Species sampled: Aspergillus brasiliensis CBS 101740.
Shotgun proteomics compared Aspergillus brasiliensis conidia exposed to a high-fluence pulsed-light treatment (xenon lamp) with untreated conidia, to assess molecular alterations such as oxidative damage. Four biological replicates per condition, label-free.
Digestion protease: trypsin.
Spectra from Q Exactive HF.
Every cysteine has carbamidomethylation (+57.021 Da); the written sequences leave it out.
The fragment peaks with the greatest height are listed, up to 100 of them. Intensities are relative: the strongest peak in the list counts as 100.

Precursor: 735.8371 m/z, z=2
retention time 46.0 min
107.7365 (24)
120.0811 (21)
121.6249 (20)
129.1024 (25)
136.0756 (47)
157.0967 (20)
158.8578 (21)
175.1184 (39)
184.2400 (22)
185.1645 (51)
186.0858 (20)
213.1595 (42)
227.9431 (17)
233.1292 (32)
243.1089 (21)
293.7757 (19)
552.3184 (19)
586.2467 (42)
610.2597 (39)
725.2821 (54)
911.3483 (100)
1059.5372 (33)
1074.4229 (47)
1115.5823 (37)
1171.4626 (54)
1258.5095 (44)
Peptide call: LVSPYWDCTSSR
Est. probability: 0.99
Modified residues: only the fixed ones
Error: -0.9 ppm
Matched intensity: 51%
Cleavages seen: 6 of 11
Protein: Cholesterol oxidase (ASPBRDRAFT_204420, A0A1L9URA2)
Species: Aspergillus brasiliensis
Stretches of unproven order: L1-V2, Y5-W6, C8-S11
Marked peaks: y1 at 175.12, y5 at 610.26, y6 at 725.28, y8 at 1074.42, y9 at 1171.46, y9(2+) at 586.25, y10 at 1258.51, b2 at 213.16, a2 at 185.16, Imm-Y at 136.08